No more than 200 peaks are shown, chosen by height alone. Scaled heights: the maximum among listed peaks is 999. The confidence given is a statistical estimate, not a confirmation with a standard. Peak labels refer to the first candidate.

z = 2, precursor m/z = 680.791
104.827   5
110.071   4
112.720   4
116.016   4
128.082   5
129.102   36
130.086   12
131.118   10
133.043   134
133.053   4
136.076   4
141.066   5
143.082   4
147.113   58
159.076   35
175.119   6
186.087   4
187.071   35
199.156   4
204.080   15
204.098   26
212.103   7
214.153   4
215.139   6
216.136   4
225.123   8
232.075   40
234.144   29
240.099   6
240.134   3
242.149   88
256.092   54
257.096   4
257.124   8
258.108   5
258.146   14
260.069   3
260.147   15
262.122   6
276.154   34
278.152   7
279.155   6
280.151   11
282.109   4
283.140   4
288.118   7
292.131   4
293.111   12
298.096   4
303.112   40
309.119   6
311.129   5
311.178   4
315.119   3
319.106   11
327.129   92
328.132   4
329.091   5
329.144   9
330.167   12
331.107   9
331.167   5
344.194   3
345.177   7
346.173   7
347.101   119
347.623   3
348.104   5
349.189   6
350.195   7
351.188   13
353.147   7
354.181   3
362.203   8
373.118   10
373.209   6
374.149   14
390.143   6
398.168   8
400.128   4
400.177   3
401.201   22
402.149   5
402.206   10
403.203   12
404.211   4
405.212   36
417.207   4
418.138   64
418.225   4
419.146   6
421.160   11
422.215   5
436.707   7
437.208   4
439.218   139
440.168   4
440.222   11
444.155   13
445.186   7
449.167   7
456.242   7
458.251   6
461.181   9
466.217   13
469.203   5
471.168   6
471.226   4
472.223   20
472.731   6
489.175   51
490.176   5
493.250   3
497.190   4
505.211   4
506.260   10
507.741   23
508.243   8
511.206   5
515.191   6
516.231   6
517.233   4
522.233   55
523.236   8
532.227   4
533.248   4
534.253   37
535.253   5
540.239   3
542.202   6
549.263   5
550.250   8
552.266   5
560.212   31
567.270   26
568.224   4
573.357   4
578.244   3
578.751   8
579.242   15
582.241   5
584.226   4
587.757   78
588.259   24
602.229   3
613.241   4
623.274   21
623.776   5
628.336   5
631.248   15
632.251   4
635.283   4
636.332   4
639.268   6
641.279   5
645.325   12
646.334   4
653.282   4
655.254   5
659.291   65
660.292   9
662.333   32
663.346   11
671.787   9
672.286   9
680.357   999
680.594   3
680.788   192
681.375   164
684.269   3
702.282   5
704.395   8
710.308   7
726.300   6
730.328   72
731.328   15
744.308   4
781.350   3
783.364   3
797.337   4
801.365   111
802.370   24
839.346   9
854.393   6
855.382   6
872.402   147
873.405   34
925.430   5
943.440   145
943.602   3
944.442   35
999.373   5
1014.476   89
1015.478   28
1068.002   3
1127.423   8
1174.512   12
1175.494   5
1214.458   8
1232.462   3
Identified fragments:
imm H	110.071
y1-H2O	129.102
y1-NH3	130.086
imm C(cam)	133.043
internal AA	143.082
y1	147.113
a2	159.076
b2	187.071
internal AC[+57.0215]-CO	204.080
y2-H2O	216.136
internal AC[+57.0215]	232.075
y2	234.144
internal HC[+57.0215]	298.096
internal AC[+57.0215]A	303.112
a3	319.106
b3-H2O	329.091
y3-H2O	344.194
y3-NH3	345.177
b3	347.101
b3 13C	348.104
y3	362.203
internal AC[+57.0215]AA	374.149
a4	390.143
b4-H2O	400.128
b4	418.138
y8++	436.707
y8++ 13C	437.208
internal AAHC[+57.0215]	440.168
a5	461.181
b5-H2O	471.168
y9++	472.223
b5	489.175
b5 13C	490.176
internal AHC[+57.0215]Q	497.190
y4-NH3	505.211
y10++	507.741
y10++ 13C	508.243
y4	522.233
y4 13C	523.236
b6-H2O	542.202
b6	560.212
y11-H2O++	578.751
y11-NH3++	579.242
y11++	587.757
y11++ 13C	588.259
b7-H2O	613.241
y12++	623.274
y12++ 13C	623.776
b7	631.248
b7 13C	632.251
y5-H2O	641.279
y5	659.291
y5 13C	660.292
parent-H2O++	671.787
parent-H2O++ 13C	672.286
parent++	680.788
b8-H2O	684.269
b8	702.282
y6	730.328
y6 13C	731.328
y7	801.365
y7 13C	802.370
b9	839.346
y8-H2O	854.393
y8-NH3	855.382
y8	872.402
y8 13C	873.405
y9-H2O	925.430
y9	943.440
y9 13C	944.442
b10	999.373
y10	1014.476
y10 13C	1015.478
b11	1127.423
y11	1174.512
b12	1214.458
Putative peptide: DAC[+57.0215]AAAAAHC[+57.0215]QSK (99%)
Modifications: carbamidomethylation on C3 and carbamidomethylation on C10
Chemical formula: C52H85N19O20S2
Calculated monoisotopic mass: 1359.5660 Da
Share of listed intensity explained: 47%
Cleavages seen: 12 of 12
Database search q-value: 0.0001
Neutral mass: 1359.567 Da
Order not shown by the fragments: none

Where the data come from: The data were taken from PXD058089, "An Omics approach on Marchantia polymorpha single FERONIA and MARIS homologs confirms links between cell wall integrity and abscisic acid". In terms of species, the sample is from Marchantia polymorpha. Experimental condition: run type: fraction series; material: thallus with rhizoids; pooled conditions: Tak-1, Tak-2, Mpfer-1, Mpmri-1; extract: strong cation exchange fractionation; fraction: SCX fraction 5. The proteins had been digested by trypsin. Instrument: Q Exactive Plus (fragmentation by HCD).